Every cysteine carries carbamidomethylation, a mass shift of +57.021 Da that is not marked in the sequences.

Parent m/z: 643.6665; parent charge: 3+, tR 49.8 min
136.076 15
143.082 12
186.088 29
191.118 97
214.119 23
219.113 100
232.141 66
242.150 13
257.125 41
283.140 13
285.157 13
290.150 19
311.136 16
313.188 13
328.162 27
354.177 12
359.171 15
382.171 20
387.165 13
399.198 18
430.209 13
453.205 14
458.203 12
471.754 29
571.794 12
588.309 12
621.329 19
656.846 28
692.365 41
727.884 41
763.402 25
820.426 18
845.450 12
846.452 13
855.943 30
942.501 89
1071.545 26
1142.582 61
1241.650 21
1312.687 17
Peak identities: y2 = 232.141, y5 = 588.309, y7 = 845.450, y8 = 942.501, y8++ = 471.754, y9 = 1071.545, y10 = 1142.582, y10++ = 571.794, y11 = 1241.650, y11++ = 621.329, y12 = 1312.687, y12++ = 656.846, y13++ = 692.365, y14++ = 727.884, y15++ = 763.402, y16++ = 820.426, y17++ = 855.943, b2 = 219.113, b3 = 290.150, b4-NH3 = 387.165, b5-NH3 = 458.203, a2 = 191.118, AA internal = 143.082, AN internal = 186.088, AAA internal = 214.119, QL internal = 242.150, AAN internal = 257.125, AAAA internal = 285.157, AAAV internal = 313.188, AANA internal = 328.162, y7 13C = 846.452
Match: FAANAAAAVAEPEKQLDGR
Confidence: 99%
Mods: none
Elemental formula: C83H133N25O28
Mass error: +1.3 ppm
Cleavages seen: 13 of 18
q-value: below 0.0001
Protein: RRM domain-containing protein (Uncharacterized, D7FN41)
Residues: 331-349
Organism: Ectocarpus siliculosus

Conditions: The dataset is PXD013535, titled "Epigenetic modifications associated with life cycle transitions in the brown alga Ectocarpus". Sample source (organism): Ectocarpus siliculosus. Conditions of this sample: strain: Ec32; material: histones from isolated nuclei; extract: acid-extracted histones, SDS-PAGE gel band, protease digest. The protease used was trypsin. For these measurements the instrument was Q Exactive HF-X and fragmentation was done by HCD.